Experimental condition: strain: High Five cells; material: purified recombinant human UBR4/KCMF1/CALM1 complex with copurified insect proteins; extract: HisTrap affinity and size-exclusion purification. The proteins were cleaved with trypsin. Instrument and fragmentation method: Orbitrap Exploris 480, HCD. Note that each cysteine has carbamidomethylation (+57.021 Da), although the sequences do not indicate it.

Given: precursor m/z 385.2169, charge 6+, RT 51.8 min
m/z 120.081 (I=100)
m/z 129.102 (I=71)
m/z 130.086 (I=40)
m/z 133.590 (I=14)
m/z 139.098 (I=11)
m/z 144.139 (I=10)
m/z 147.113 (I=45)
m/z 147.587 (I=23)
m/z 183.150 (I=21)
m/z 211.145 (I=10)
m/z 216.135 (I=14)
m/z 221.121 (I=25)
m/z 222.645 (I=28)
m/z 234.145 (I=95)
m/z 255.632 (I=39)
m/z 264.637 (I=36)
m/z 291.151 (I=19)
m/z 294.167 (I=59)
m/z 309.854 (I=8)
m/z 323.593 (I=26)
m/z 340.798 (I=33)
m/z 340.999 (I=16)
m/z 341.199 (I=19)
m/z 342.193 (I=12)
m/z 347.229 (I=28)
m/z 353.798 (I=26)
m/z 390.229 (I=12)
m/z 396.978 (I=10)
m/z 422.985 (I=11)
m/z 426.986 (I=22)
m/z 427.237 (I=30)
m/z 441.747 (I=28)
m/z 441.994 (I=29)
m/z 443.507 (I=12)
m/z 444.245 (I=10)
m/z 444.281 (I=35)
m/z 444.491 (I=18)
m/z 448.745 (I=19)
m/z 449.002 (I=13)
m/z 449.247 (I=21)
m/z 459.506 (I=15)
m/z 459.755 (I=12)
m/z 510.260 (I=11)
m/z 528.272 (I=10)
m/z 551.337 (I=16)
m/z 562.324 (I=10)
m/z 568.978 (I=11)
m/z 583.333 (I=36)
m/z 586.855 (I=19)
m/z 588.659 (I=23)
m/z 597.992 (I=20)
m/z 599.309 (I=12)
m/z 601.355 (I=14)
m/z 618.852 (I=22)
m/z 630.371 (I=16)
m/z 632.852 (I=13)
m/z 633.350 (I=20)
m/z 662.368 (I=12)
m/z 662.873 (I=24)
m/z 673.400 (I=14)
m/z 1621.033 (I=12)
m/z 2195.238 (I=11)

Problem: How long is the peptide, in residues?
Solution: 20 amino acid residues.

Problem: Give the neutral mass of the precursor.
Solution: M = (m/z − 1.00728) × 6 = 2305.258 Da.

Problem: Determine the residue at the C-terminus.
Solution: K (lysine).

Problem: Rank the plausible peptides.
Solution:
  RHFSAPSHIRRVLM(ox)SAPLSK (prob. 0.99)

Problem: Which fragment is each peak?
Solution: 120.081 [Imm-F], 129.102 [y1-H2O], 130.086 [y1-NH3], 147.113 [y1], 147.587 [b2²⁺], 183.150 [internal PL-CO], 211.145 [internal PL], 216.135 [y2-H2O], 221.121 [b3²⁺], 222.645 [y4²⁺], 234.145 [y2], 255.632 [b4-H2O²⁺], 264.637 [b4²⁺], 291.151 [b5-H2O²⁺], 294.167 [b2], 347.229 [y3], 444.281 [y4], 449.247 [b11³⁺], 510.260 [b4-H2O], 528.272 [b4], 568.978 [b14³⁺], 597.992 [b15³⁺], 599.309 [b5]

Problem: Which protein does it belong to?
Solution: 60S ribosomal protein L26 (LOC113505833, A0A7E5WUF4), residues 17 to 36.

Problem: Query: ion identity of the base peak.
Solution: Identity of m/z 120.081: Imm-F - the immonium ion of phenylalanine.

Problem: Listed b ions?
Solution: b2, b3, b4, b5, b11, b14 and b15.

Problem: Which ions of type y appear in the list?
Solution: y1, y2, y3 and y4.